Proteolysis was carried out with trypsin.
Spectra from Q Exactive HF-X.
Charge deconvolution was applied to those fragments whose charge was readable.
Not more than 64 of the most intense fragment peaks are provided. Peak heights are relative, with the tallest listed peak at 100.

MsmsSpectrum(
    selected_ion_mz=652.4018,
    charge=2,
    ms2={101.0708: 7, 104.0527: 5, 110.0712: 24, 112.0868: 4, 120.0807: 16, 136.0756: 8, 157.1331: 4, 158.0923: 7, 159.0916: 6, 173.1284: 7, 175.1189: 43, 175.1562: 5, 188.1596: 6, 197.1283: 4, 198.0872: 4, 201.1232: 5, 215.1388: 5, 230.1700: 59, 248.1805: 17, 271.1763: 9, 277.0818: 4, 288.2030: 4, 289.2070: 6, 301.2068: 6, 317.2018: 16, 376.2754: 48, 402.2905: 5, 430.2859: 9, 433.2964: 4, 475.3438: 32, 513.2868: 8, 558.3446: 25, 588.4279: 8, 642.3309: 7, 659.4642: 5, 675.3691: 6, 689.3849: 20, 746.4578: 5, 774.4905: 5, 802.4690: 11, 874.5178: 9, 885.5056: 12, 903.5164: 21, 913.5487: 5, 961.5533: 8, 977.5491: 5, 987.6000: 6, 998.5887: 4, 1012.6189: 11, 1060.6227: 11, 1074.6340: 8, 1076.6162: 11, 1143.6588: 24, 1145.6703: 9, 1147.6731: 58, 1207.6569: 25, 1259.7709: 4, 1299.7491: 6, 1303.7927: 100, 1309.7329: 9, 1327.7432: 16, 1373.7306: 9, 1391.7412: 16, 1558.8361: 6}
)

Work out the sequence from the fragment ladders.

Precursor m/z 652.4018, charge 2+, neutral mass 1302.789 Da.

y series (read from the C-terminus; start 19.018, water plus a proton):
y1 175.1189: +156.1011 = R
y2 288.2030: +113.0841 = L/I
y? 746.4578: +458.2548 = a gap that this step does not resolve
y? 874.5178: +128.0600 = Q
y? 987.6000: +113.0822 = L/I
Last y ion to MH+: 316.20 = S with the terminal +229.16

For the b series, read from the N-terminus and start from a proton (1.007):
b1 317.2018: +316.1945 = S with the terminal +229.16
b2 430.2859: +113.0841 = L/I
b3 558.3446: +128.0587 = Q
b4 689.3849: +131.0403 = M
b5 802.4690: +113.0841 = L/I
b6 903.5164: +101.0474 = T
From the final b ion to the whole peptide (MH+ minus water): 382.27 = a gap that this step does not resolve

The complement of y 288.2030 lies 113.08 from b 903.5164: L/I

The peptide assignment is (tmt)-SIQMLTLLR, for which the calculated mass is 1302.790 Da. The mass differences alone cannot distinguish L from I.

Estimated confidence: very strong, 99%
Fragment annotation:
ion	m/z
y1	175.1189
y2	288.2030
y6	746.4578
y7	874.5178
y8	987.6000
b1	317.2018
b2	430.2859
b3	558.3446
b4	689.3849
b5	802.4690
b6	903.5164
y1-NH3	158.0923
y2-NH3	271.1763
b6-H2O	885.5056
b7-H2O	998.5887
a1	289.2070
a2	402.2905
precursor	1303.7927
imm(Q)	101.0708
imm(M)	104.0527
imm(R-NH3)	112.0868
cleaved tag	230.1700